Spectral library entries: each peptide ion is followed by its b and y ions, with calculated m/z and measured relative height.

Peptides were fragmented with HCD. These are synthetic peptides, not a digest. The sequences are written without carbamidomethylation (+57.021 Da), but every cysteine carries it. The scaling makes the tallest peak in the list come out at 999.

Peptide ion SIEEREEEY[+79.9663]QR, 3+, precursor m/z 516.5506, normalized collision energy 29
730.806;50 y10++,675.250;60 y4,
674.264;999 y9++,609.743;120 y8++,
546.207;20 y3,545.222;40 y7++,
201.123;80 b2,175.119;50 y1

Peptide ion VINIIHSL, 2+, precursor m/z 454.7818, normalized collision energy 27
809.488;160 y7,696.404;999 y6,
582.361;110 y5,469.277;150 y4,
440.287;20 b4,405.248;40 y7++,
356.193;340 y3,327.203;120 b3,
219.134;20 y2,213.160;300 b2,
132.102;20 y1,110.071;40 imm. H

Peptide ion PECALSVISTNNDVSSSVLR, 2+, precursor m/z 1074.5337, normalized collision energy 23
1577.813;190 y15,1500.700;95 b14,
1490.781;119 y14,1401.631;71 b13,
1391.713;619 y13,1278.628;999 y12,
1191.596;262 y11,1172.562;48 b11,
1090.549;238 y10,1058.519;71 b10,
976.506;24 y9,961.486;71 y18++,
957.471;143 b9,870.439;642 b8,
862.463;71 y8,757.355;285 b7,
747.436;119 y7,658.286;238 b6,
648.367;285 y6,571.254;428 b5,
561.336;48 y5,474.303;71 y4,
458.170;166 b4,387.133;119 b3,
288.203;71 y2,175.119;119 y1

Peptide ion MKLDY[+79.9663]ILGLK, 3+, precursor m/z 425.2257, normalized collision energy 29
1014.527;120 y8,901.443;110 y7,
844.367;390 b6,786.416;90 y6,
731.283;829 b5,571.815;609 y9++,
488.254;140 b4,430.302;999 y4,
317.218;969 y3,260.197;110 y2,
215.655;70 y4++,147.113;819 y1

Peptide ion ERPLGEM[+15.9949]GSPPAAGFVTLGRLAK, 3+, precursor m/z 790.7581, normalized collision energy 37
1397.826;150 y14,1366.642;170 b14,
1300.774;549 y13,1238.583;70 b12,
1203.721;200 y12,1132.684;340 y11,
1112.581;40 b22++,1061.647;579 y10,
1004.625;250 y9,973.441;739 b9,
886.409;90 b8,857.557;569 y8,
829.387;90 b7,758.488;999 y7,
757.359;50 b15++,699.417;749 y14++,
683.825;100 b14++,682.352;240 b6,
657.441;230 y6,655.314;40 b13++,
650.890;130 y13++,619.795;80 b12++,
584.277;60 b11++,566.846;60 y11++,
553.309;60 b5,544.357;280 y5,
535.750;150 b10++,531.327;40 y10++,
496.288;80 b4,487.224;110 b9++,
443.708;50 b8++,429.282;80 y8++,
415.197;120 b7++,379.748;80 y7++,
286.151;180 b2,218.150;60 y2,
147.113;100 y1

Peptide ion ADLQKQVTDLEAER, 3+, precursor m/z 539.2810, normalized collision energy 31
1188.622;40 y10,1060.527;110 y9,
999.511;180 b9,932.468;110 y8,
884.484;40 b8,833.400;619 y7,
783.436;200 b7,772.899;140 y13++,
732.352;869 y6,715.386;180 y12++,
684.367;410 b6,658.844;110 y11++,
617.325;609 y5,594.815;280 y10++,
556.309;90 b5,530.767;20 y9++,
504.241;999 y4,500.259;120 b9++,
442.745;110 b8++,428.214;100 b4,
417.204;40 y7++,392.222;50 b7++,
375.199;669 y3,342.687;90 b6++,
309.166;90 y5++,304.162;80 y2,
300.155;120 b3,187.071;250 b2,
175.119;180 y1

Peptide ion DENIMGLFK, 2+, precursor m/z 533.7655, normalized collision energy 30
822.454;849 y7,708.411;360 y6,
595.327;999 y5,472.204;110 b4,
464.287;519 y4,407.265;80 y3,
359.120;460 b3,294.181;330 y2,
245.077;589 b2,147.113;450 y1

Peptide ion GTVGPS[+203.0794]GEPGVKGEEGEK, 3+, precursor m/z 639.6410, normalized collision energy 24
1029.521;500 y10,879.923;140 y16++,
830.389;999 y15++,801.878;440 y14++,
776.378;40 y7,648.284;90 y6,
608.296;90 y12++,515.264;230 y10++,
462.219;110 y4,333.177;90 y3,
315.166;400 b4,258.145;70 b3,
159.076;150 b2,147.113;30 y1

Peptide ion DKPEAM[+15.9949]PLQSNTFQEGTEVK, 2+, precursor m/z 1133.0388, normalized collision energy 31
1795.853;22 y16,1724.816;56 y15,
1603.742;34 b14,1577.781;999 y14,
1480.728;79 y13,1475.683;34 b13,
1367.644;191 y12,1328.615;22 b12,
1239.585;427 y11,1152.553;157 y10,
1113.525;45 b10,1075.525;101 y19++,
1038.510;135 y9,1026.492;112 b9,
1011.478;561 y18++,962.951;34 y17++,
945.931;22 b17++,937.463;180 y8,
898.434;101 b8,862.912;45 y15++,
790.394;225 y7,789.394;157 y14++,
738.345;22 b13++,688.297;393 b6,
664.811;22 b12++,662.336;281 y6,
541.262;213 b5,533.293;427 y5,
375.224;123 y3,341.182;45 b3,
246.181;303 y2,244.129;146 b2,
147.113;191 y1

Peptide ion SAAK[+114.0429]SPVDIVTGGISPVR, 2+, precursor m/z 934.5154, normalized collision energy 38
1638.917;10 y15,1396.779;539 y14,
1309.747;999 y13,1212.695;80 y12,
1113.626;250 y11,998.599;390 y10,
885.515;240 y9,786.447;240 y8,
755.405;10 b7,685.399;140 y7,
655.377;10 y13++,628.378;60 y6,
571.356;20 y5,559.283;70 b5,
472.251;70 b4,458.272;80 y4,
371.240;70 y3,230.114;40 b3,
175.119;80 y1,159.076;100 b2

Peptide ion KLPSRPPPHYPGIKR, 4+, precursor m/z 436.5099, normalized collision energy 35
967.547;10 y8,870.494;20 y7,
751.423;30 y13++,733.436;110 y6,
702.897;20 y12++,581.330;20 y10++,
570.372;999 y5,538.979;30 y14+++,
532.804;10 y9++,505.798;90 b9++,
501.284;110 y13+++,484.277;20 y8++,
473.319;210 y4,437.269;40 b8++,
416.298;30 y3,388.742;40 b7++,
367.221;60 y6++,340.216;30 b6++,
337.535;20 b9+++,303.214;30 y2,
285.690;410 y5++,242.186;90 b2,
237.163;10 y4++,175.119;230 y1

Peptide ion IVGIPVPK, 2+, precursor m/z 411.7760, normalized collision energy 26
709.461;300 y7,610.392;999 y6,
553.371;20 y5,440.287;440 y4,
270.181;130 b3,244.166;659 y2,
213.160;280 b2,147.113;20 y1

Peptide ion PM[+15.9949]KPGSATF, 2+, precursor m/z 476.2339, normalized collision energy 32
854.408;320 y8,786.381;120 b8,
707.372;310 y7,685.334;200 b7,
614.297;70 b6,579.277;430 y6,
393.694;180 b8++,373.190;370 b3,
343.171;140 b7++,267.134;749 y2,
245.095;569 b2,166.086;999 y1

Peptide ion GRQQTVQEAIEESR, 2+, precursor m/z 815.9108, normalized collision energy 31
1456.703;120 b13,1417.692;200 y12,
1369.671;629 b12,1289.633;120 y11,
1240.628;330 b11,1161.575;220 y10,
1111.585;230 b10,1060.527;190 y9,
998.501;160 b9,961.458;310 y8,
927.464;250 b8,833.400;160 y7,
704.357;380 y6,670.363;90 b6,
633.320;60 y5,620.818;40 b11++,
571.295;50 b5,520.236;180 y4,
499.754;130 b9++,391.194;330 y3,
342.188;100 b3,262.151;999 y2,
214.130;200 b2,175.119;270 y1